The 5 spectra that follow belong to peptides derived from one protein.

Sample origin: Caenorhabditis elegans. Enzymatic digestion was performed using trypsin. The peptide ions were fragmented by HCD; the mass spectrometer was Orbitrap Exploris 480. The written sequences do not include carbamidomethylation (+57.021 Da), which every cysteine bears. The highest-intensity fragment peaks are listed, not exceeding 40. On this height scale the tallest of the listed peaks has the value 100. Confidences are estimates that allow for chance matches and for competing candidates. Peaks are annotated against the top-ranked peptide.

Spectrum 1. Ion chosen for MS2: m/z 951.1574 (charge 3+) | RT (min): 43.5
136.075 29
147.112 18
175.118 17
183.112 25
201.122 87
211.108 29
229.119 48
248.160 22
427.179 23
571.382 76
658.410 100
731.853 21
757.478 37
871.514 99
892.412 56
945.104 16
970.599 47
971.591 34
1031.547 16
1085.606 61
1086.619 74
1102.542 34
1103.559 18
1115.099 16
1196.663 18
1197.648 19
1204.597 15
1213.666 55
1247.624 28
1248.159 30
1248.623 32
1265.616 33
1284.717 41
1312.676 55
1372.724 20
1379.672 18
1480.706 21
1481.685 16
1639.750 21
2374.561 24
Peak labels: 136.075 (imm Y), 147.112 (y1), 201.122 (a2), 211.108 (b2-H2O), 229.119 (b2), 248.160 (y2), 427.179 (b4-H2O), 571.382 (y5), 658.410 (y6), 731.853 (b12-H2O^2+), 757.478 (y7), 871.514 (y8), 892.412 (b7), 970.599 (y9), 1085.606 (y10), 1102.542 (b9), 1196.663 (y11-NH3), 1213.666 (y11), 1247.624 (b10-H2O), 1248.623 (b10-H2O M+1), 1265.616 (b10), 1284.717 (y12), 1379.672 (b11), 1480.706 (b12)
Candidate: EVESYQRPLYNTSAQDVNVSPLLTK
ID confidence: 0.99

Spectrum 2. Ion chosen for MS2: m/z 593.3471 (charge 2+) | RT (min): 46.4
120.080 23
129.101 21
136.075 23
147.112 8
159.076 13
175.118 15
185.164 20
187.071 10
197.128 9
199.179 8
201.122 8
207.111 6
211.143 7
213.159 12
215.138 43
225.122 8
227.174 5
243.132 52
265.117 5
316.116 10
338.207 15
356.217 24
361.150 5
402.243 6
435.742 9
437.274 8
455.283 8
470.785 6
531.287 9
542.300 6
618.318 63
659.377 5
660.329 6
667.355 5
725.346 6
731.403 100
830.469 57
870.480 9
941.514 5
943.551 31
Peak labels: 175.118 (y1), 185.164 (int(LV-CO)), 199.179 (int(LL-CO)), 201.122 (int(LS)), 213.159 (int(LV)), 215.138 (a2), 225.122 (b2-H2O), 227.174 (int(LL)), 243.132 (b2), 338.207 (b3-H2O), 356.217 (b3), 402.243 (y3), 437.274 (b4-H2O), 455.283 (b4), 531.287 (y4), 618.318 (y5), 731.403 (y6), 830.469 (y7), 943.551 (y8)
Candidate: ELLVLSENLR
ID confidence: 0.99

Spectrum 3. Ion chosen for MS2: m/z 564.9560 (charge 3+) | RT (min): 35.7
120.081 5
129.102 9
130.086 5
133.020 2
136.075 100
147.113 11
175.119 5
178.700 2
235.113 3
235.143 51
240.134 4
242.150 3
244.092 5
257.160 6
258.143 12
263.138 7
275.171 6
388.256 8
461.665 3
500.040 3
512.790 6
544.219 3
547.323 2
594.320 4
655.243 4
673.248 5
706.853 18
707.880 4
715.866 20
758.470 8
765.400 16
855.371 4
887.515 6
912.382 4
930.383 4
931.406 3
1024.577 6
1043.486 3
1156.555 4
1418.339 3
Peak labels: 129.102 (y1-H2O), 130.086 (y1-NH3), 136.075 (imm Y), 147.113 (y1), 235.143 (a2), 242.150 (int(LQ)), 244.092 (int(EN)), 257.160 (y2-H2O), 258.143 (y2-NH3), 263.138 (b2), 275.171 (y2), 388.256 (y3), 512.790 (y9^2+), 594.320 (y10^2+), 706.853 (y12-H2O^2+), 715.866 (y12^2+), 758.470 (y7), 765.400 (y13^2+), 887.515 (y8), 1024.577 (y9)
Candidate: YVENYHESLGILQK
ID confidence: 0.99

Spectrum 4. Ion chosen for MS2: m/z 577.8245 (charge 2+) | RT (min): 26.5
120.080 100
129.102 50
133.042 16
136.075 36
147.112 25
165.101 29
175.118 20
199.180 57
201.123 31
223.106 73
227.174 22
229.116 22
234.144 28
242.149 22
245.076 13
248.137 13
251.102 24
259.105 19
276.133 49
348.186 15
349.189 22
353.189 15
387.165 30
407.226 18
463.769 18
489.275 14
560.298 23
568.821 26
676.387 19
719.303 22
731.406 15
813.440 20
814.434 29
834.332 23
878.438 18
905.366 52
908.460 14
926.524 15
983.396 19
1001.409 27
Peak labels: 129.102 (y1-H2O), 147.112 (y1), 201.123 (a2), 229.116 (b2), 234.144 (y2), 407.226 (y7^2+), 463.769 (y8^2+), 560.298 (y5-NH3), 568.821 (precursor-H2O^2+), 676.387 (y6), 813.440 (y7), 926.524 (y8)
Candidate: EVLHVLTESK
ID confidence: 0.99

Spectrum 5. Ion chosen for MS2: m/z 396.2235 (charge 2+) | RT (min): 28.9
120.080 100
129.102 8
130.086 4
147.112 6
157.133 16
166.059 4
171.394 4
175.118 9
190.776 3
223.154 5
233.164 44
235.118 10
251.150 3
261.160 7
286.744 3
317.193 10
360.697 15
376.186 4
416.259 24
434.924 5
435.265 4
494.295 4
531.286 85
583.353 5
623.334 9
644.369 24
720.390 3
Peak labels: 120.080 (imm F), 175.118 (y1), 233.164 (a2), 261.160 (b2), 317.193 (y3), 376.186 (b3), 416.259 (y4), 531.286 (y5), 644.369 (y6)
Candidate: FLDVAAR
ID confidence: 0.98

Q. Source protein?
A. Signal recognition particle 14 kDa protein (CELE_F25G6.9, O16928).

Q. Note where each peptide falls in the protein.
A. FLDVAAR (117-123), YVENYHESLGILQK (312-325), EVESYQRPLYNTSAQDVNVSPLLTK (624-648), EVLHVLTESK (723-732), ELLVLSENLR (1088-1097).

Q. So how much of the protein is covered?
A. Sequence coverage: 66/1373 residues, 5%.